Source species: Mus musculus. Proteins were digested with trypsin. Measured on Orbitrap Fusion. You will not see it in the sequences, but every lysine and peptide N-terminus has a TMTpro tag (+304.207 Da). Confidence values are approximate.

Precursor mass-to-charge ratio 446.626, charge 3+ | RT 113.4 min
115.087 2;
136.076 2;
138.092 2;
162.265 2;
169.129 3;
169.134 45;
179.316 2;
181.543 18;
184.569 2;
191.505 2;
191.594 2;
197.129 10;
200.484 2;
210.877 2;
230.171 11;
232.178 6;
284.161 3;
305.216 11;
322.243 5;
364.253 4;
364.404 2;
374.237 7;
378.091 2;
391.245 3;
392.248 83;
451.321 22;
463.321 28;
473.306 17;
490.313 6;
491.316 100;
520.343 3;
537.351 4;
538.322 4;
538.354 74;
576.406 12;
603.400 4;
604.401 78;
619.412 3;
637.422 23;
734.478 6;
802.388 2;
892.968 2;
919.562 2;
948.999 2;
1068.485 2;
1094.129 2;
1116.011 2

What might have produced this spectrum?
SVLPVSK
Assignment confidence: secure
Competing matches: none close

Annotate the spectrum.
169.134 → PV-CO internal
197.129 → PV internal
284.161 → PVS internal
305.216 → tag ion
364.253 → a1
392.248 → b1
451.321 → y1
463.321 → a2
473.306 → b2-H2O
491.316 → b2
520.343 → y2-H2O
538.354 → y2
576.406 → a3
604.401 → b3
619.412 → y3-H2O
637.422 → y3
734.478 → y4

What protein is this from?
Glucose 1,6-bisphosphate synthase (Pgm2l1, Q8CAA7), residues 543 to 549.

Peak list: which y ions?
y1, y2, y3 and y4.